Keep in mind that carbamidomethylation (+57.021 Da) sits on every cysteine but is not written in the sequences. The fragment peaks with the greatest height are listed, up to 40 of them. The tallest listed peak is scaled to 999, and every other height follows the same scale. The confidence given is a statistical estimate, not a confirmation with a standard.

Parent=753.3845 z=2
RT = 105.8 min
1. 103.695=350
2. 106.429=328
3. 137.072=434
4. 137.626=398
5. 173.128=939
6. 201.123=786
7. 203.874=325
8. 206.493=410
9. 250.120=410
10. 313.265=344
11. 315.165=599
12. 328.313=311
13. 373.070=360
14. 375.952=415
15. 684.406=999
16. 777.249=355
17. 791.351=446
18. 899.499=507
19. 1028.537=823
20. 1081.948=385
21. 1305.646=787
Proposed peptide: TVNYENTPIAVER (90%)
Mods: none; Formula: C65H104N18O23; Matched intensity: 51%; Cleavages seen: 5 of 12
Annotated peaks:
* 684.406 = y(6)
* 173.128 = a(2)
* 1028.537 = y(9)
* 1305.646 = y(11)
* 201.123 = b(2)
* 315.165 = b(3)
* 899.499 = y(8)

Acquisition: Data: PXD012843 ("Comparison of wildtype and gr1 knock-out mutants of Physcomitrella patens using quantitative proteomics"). Source organism: Physcomitrium patens. The sample: material: protonema; treatment: high light; time: 1 h; mixed genotypes: wild type background (plastid roGFP2 sensor line) and gr1 knockout. Enzymatic digestion was performed using trypsin. Fragmentation by HCD; spectra measured on Q Exactive.